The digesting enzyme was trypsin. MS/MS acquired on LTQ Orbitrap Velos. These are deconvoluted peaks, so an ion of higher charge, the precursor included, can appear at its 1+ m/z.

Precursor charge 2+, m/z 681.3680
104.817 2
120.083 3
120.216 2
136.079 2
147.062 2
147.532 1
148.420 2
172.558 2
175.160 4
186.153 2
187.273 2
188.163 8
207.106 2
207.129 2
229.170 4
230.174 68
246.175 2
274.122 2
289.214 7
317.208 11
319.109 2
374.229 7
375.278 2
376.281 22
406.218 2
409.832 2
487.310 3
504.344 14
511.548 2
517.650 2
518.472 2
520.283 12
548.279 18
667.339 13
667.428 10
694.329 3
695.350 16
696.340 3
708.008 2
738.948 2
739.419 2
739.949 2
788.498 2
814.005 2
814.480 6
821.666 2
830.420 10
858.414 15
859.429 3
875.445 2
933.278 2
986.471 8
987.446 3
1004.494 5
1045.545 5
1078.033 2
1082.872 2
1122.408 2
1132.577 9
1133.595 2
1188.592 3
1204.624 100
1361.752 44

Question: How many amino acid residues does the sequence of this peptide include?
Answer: Residues: 7.

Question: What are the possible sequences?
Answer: (tmt)-SGC(pam)FYQK(tmt)
Assignment confidence: 99%

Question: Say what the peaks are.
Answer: 376.281 y_1 | 504.344 y_2 | 814.480 y_4 | 1045.545 y_6 | 317.208 b_1 | 374.229 b_2 | 548.279 b_3 | 695.350 b_4 | 858.414 b_5 | 986.471 b_6 | 487.310 y_2-NH3 | 289.214 a_1 | 520.283 a_3 | 830.420 a_5 | 1361.752 prec | 120.083 immonium F | 136.079 immonium Y | 230.174 cleaved tag

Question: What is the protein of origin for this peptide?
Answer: Myelin-associated oligodendrocyte basic protein (Mobp, Q9D2P8), residues 49 to 55.

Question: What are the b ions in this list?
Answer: b1, b2, b3, b4, b5 and b6.

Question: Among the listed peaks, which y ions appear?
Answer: y1, y2, y4 and y6.

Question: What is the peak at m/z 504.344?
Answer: Ion: y_2. m/z: 504.344. Corresponds to the last 2 residues (QK), charge 1+.